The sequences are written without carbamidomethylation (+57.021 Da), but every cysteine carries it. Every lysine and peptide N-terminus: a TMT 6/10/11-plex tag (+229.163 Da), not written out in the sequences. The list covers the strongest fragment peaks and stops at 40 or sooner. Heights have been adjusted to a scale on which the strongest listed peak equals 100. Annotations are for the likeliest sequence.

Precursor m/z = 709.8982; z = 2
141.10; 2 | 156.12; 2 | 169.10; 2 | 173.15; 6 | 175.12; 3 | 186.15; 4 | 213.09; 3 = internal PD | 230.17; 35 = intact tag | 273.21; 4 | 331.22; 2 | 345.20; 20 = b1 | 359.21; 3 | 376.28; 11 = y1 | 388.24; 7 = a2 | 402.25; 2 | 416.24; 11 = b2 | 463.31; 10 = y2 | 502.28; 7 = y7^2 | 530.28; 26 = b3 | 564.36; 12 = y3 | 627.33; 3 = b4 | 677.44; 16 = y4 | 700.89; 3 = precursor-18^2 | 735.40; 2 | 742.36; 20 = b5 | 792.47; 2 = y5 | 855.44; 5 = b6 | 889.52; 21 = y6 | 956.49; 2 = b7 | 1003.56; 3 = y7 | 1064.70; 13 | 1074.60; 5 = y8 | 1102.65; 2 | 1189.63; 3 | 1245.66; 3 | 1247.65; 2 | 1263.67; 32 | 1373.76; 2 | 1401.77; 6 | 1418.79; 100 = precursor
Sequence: DANPDITSK
Certainty: 0.99
Modifications: only the fixed ones
Theoretical neutral mass: 1417.7819 Da
Explained intensity: 77%
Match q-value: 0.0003
Organism: Cupriavidus necator
Neutral mass: 1417.782 Da
Cleavage: one end was not made by the enzyme
Stretches of unproven order: none

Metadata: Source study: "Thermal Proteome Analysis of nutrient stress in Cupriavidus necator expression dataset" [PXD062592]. Sampled organism(s): Cupriavidus necator H16. Sample details: strain: H16; material: cells. Proteolytic enzyme: trypsin. Acquired on Q Exactive. Fragments with a clear isotope pattern were recalculated as singly charged ions.